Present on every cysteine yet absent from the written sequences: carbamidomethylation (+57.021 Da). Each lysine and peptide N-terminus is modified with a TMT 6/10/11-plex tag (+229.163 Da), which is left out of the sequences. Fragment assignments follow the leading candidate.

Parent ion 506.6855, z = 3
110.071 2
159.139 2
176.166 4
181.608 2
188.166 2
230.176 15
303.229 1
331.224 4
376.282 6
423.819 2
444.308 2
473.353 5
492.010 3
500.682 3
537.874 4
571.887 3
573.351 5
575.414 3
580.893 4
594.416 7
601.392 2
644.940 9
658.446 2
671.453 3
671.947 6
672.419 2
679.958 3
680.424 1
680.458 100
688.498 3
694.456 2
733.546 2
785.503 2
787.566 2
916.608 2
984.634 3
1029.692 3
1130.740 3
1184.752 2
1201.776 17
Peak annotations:
376.282,y1
733.546,y2
423.819,y3(2+)
473.353,y4(2+)
537.874,y5(2+)
594.416,y6(2+)
331.224,b1
444.308,b2
573.351,b3
672.419,b4
785.503,b5
571.887,b6(2+)
303.229,a1
500.682,p-18(3+)
First choice: TLEVLKK
How sure: almost certain, 98%
Chemical formula: C62[13C]12H131N12[15N]3O17
Monoisotopic mass: 1517.0161 Da
Precursor mass error: +12.2 ppm
Matched intensity: 19%
Bonds covered: 6 of 6
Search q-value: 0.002
Observed mass: 1517.035 Da

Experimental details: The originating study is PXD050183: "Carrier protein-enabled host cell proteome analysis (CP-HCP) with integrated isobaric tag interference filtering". Sample source (organism): Escherichia coli. The sample: strain: DH5-alpha; material: cell lysate digest; medium: LB broth. Proteins were digested with trypsin. Recorded with HCD fragmentation (instrument: Orbitrap Fusion).